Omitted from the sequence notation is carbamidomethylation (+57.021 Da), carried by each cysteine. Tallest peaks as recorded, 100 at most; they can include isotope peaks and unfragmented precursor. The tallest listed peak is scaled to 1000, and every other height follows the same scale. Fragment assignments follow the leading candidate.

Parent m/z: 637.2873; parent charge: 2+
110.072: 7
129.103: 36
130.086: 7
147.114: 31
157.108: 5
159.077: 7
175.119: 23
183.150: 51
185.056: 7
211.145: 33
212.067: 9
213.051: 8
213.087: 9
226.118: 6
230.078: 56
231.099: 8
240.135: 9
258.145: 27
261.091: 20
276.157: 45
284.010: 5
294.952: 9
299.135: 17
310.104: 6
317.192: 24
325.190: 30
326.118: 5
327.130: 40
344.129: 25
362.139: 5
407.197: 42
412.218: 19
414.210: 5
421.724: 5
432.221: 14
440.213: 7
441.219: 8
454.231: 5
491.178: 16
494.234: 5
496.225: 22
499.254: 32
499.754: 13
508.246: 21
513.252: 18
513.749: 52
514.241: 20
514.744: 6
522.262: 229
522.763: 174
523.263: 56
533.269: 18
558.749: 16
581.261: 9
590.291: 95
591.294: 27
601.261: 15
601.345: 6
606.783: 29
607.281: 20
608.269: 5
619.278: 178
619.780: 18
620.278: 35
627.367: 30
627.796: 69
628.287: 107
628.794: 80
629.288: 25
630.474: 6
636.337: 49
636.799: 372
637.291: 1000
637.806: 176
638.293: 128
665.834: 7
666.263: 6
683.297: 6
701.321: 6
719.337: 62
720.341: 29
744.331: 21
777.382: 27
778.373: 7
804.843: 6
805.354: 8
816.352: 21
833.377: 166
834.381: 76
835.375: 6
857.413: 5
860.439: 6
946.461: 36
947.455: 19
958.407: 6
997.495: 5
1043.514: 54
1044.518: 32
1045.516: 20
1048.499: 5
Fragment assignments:
y1 175.12
y3 317.19
y4 432.22
y5 533.27
y6 590.29
y7 719.34
y8 833.38
y9 946.46
y10 1043.51
y10++ 522.26
b2 230.08
b3 327.13
b4 440.21
b6 683.30
y1-H2O 157.11
y4-H2O 414.21
y7-H2O 701.32
y8-NH3 816.35
y10-H2O++ 513.25
y10-NH3++ 513.75
b2-H2O 212.07
b2-NH3 213.05
b3-NH3 310.10
a3 299.14
a4 412.22
precursor-H2O++ 627.80
precursor-NH3++ 628.29
precursor++ 636.80
internal GT 159.08
internal PL-CO 183.15
internal PL 211.15
internal NPL 325.19
internal PLNE 454.23
y10++ iso1 522.76
y10++ iso2 523.26
y6 iso1 591.29
precursor-NH3++ iso1 628.79
y7 iso1 720.34
y8 iso1 834.38
y10 iso1 1044.52
y10 iso2 1045.52
Best candidate: DNPLNEGTDAAR via the M+1 peak
Match probability: 90%
Share of listed intensity explained: 48%
Source protein: Synaptogyrin-1 (SYNGR1, O43759)
Protein positions: 137-148
Precursor neutral mass: 1272.560 Da (M+1 peak)
Order not fixed by the main ion series: D1-N2

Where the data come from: Organism(s): Homo sapiens. The digest was prepared with trypsin. The technique used to fragment the peptides was HCD.